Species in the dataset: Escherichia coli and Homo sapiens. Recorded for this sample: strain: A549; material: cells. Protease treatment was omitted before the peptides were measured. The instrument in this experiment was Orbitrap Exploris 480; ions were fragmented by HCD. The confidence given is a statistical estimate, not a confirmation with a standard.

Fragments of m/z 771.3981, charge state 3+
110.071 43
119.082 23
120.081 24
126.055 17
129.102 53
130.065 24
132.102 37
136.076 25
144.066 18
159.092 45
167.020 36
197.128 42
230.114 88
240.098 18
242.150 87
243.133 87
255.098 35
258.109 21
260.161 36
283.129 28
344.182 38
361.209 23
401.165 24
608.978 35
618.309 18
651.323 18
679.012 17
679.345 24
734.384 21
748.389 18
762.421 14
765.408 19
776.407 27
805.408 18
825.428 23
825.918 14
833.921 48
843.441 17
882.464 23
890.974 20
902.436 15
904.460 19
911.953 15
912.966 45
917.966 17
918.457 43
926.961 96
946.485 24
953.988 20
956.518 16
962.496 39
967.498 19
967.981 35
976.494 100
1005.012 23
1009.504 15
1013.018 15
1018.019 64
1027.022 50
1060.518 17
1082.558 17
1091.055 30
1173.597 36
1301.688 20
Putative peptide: (+42.01)-TEQMTLRGTLKGHNGWVTQI
Match probability: 99%
Next best: none in contention
Mods: acetylation on the N-terminus
Calculated mass: 2311.1743 Da
Intensity explained: 61%
Bonds covered: 13 of 19
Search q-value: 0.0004
Precursor neutral mass: 2311.172 Da
Residues whose order the peaks leave open: E2-Q3, M4-R7, G8-T9, G12-H13
Assignments: b17++ = 976.494; b16++ = 926.961; TQ internal = 230.114; y2-H2O = 242.150; y2-NH3 = 243.133; b18-H2O++ = 1018.019; b18++ = 1027.022; b15++ = 833.921; immonium W = 159.092; immonium H = 110.071; b16-NH3++ = 918.457; y3-NH3 = 344.182; y1 = 132.102; y2 = 260.161; b10 = 1173.597; b2-H2O = 255.098; b17-NH3++ = 967.981; b19++ = 1091.055; b3 = 401.165; y3 = 361.209; EQ internal = 258.109; b11 = 1301.688; b17-H2O++ = 967.498; b13++ = 748.389; b14++ = 805.408; b1 = 144.066; EQ-H2O internal = 240.098; b9 = 1060.518; b16-H2O++ = 917.966; y17++ = 956.518; b7 = 902.436